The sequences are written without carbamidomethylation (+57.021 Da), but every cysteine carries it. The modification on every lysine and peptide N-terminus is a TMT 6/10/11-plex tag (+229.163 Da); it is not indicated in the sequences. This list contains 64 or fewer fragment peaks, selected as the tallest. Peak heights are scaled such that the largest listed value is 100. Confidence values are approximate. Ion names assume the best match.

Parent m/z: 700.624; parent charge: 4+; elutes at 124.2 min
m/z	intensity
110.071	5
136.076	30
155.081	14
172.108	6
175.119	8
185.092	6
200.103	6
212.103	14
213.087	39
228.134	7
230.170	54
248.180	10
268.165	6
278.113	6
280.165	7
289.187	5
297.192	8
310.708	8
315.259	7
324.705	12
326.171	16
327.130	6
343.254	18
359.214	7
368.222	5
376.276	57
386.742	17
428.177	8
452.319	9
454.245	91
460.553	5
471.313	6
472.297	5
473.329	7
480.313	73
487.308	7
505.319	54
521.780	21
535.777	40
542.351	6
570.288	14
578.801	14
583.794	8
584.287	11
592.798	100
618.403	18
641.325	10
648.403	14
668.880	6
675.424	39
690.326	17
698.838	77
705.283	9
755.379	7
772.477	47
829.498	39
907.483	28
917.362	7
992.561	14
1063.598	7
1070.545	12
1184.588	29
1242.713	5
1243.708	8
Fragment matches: 376.276: y1+, 505.319: y2+, 618.403: y3+, 675.424: y4+, 772.477: y5+, 386.742: y5++, 829.498: y6+, 992.561: y7+, 1063.598: y8+, 343.254: b1+, 480.313: b2+, 289.187: b3++, 648.403: b4+, 324.705: b4++, 368.222: b5++, 907.483: b7+, 454.245: b7++, 1070.545: b8+, 535.777: b8++, 1184.588: b9+, 592.798: b9++, 641.325: b10++, 698.838: b11++, 755.379: b12++, 487.308: y2-H2O+, 359.214: b5-H2O++, 583.794: b9-H2O++, 584.287: b9-NH3++, 690.326: b11-NH3++, 315.259: a1+, 452.319: a2+, 155.081: GP internal, 172.108: QA-CO internal, 185.092: PD-CO internal, 200.103: QA internal, 212.103: NP internal, 213.087: PD internal, 228.134: VQ internal, 268.165: PGL internal, 278.113: YN internal, 326.171: PDL internal, 327.130: NPD internal, 428.177: PASGD internal, 110.071: imm. H, 136.076: imm. Y, 230.170: cleaved tag
Interpretation: IHPASGDYNPDLVQAYGPGLEK (confident)
Modified residues: only the fixed ones; Molecular formula: C121[13C]8H197N29[15N]2O38; Explained intensity: 88%; Order not fixed by the main ion series: G6-D7, V13-Q14

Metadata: The biological material was derived from Sus scrofa domesticus. Experimental condition: material: lung tissue; tmt mix: control and hydrogen sulfide inhalation lung samples; fraction: fraction 4. For digestion, trypsin was used. Recorded with HCD fragmentation (instrument: Orbitrap Fusion Lumos).